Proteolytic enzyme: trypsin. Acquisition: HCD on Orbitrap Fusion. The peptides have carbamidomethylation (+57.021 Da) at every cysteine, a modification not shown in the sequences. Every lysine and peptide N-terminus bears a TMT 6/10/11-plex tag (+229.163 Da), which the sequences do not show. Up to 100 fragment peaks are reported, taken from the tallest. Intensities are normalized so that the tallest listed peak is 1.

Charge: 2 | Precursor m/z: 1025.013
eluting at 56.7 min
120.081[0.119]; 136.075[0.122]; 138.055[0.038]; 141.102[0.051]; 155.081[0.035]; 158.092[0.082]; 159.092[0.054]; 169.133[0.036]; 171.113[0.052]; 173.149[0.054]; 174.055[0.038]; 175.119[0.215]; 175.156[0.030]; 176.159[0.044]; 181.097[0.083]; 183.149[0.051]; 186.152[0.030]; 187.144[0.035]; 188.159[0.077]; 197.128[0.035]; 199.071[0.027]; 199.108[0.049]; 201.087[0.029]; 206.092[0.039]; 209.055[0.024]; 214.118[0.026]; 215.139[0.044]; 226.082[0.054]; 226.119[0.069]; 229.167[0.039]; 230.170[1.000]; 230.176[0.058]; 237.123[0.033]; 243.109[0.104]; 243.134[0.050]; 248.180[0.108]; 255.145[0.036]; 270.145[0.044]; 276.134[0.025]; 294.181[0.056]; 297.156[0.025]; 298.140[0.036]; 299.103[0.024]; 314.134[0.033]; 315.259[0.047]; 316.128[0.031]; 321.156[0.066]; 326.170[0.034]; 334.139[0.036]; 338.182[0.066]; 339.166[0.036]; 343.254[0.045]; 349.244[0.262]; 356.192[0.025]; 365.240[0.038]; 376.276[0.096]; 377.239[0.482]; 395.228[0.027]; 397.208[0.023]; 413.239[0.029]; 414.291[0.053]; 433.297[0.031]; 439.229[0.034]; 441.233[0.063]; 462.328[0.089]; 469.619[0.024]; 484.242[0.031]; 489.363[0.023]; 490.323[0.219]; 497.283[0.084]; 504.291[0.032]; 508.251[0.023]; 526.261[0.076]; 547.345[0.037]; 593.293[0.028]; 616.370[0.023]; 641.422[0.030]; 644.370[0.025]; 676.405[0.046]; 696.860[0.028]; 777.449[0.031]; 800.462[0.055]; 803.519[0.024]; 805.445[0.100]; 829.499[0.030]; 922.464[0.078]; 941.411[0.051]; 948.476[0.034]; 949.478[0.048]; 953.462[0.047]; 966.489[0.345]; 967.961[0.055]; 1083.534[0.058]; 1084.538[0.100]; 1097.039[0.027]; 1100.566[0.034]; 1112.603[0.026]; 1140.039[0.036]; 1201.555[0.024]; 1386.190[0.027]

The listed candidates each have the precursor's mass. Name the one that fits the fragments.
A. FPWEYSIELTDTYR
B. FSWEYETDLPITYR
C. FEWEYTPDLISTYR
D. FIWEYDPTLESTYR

D.

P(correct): 99%
What each peak is: 175.119 y1 +R, 338.182 y2 +Y, 439.229 y3 +T, 526.261 y4 +S, 966.489 y8, 377.239 b1 +F, 490.323 b2 +I, 676.405 b3 +W, 805.445 b4 +E, 1083.534 b6 +YD, 158.092 y1-NH3, 321.156 y2-NH3, 508.251 y4-H2O, 948.476 y8-H2O, 349.244 a1, 462.328 a2, 777.449 a4, 314.134 internal-DPT, 441.233 internal-PTLE, 120.081 F immonium, 136.075 Y immonium, 159.092 W immonium, 230.170 cleaved tag